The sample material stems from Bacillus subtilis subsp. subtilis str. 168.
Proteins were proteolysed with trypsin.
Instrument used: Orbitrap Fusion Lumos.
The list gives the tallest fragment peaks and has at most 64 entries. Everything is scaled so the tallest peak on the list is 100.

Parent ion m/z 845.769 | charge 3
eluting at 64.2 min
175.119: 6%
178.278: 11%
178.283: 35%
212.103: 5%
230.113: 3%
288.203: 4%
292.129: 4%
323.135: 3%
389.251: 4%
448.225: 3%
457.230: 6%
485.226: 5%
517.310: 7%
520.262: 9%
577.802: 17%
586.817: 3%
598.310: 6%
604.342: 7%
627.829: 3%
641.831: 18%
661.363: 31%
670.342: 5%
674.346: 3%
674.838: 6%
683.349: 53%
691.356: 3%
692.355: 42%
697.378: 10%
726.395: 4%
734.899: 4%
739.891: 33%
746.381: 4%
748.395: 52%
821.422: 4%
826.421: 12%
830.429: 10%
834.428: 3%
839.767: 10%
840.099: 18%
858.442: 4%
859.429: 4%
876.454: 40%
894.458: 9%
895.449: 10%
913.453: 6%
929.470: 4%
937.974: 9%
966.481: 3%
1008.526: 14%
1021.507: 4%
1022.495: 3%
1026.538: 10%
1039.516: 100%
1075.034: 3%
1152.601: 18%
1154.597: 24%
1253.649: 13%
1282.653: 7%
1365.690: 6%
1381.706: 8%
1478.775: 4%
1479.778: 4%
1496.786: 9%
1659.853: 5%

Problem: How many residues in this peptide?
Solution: 22 residues in total.

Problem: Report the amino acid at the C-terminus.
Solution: The residue is arginine (R).

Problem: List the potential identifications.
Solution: (-17.03)-QVHHLVESLQQTIYQSGSQTLR (confidence 0.99)

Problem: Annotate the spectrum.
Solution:
175.119: y1
212.103: int QT-H2O
230.113: int QT
288.203: y2
292.129: int YQ
389.251: y3
448.225: b8-H2O 2+
457.230: b8 2+
485.226: b4
517.310: y4
520.262: y9 2+
577.802: b10 2+
598.310: b5
604.342: y5
641.831: b11 2+
661.363: y6
683.349: b12-H2O 2+
691.356: y12 2+
692.355: b12 2+
697.378: b6
739.891: b13-H2O 2+
746.381: y13-H2O 2+
748.395: y7
821.422: b14-H2O 2+
826.421: b7
830.429: b14 2+
839.767: precursor-H2O 3+
840.099: precursor-NH3 3+
858.442: y8-H2O
859.429: y8-NH3
876.454: y8
894.458: b15 2+
895.449: b8-H2O
913.453: b8
937.974: b16 2+
966.481: b17 2+
1008.526: b9-H2O
1021.507: y9-H2O
1022.495: y9-NH3
1026.538: b9
1039.516: y9
1152.601: y10
1154.597: b10
1253.649: y11
1282.653: b11
1365.690: b12-H2O
1381.706: y12
1478.775: b13-H2O
1479.778: b13-H2O isotope
1496.786: b13
1659.853: b14

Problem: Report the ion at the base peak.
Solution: m/z 1039.516: y9, the last 9 residues (YQSGSQTLR), charge 1+.

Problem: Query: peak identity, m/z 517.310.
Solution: m/z 517.310, ion y4, the last 4 residues (QTLR), charge 1+.

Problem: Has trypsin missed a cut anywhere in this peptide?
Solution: No.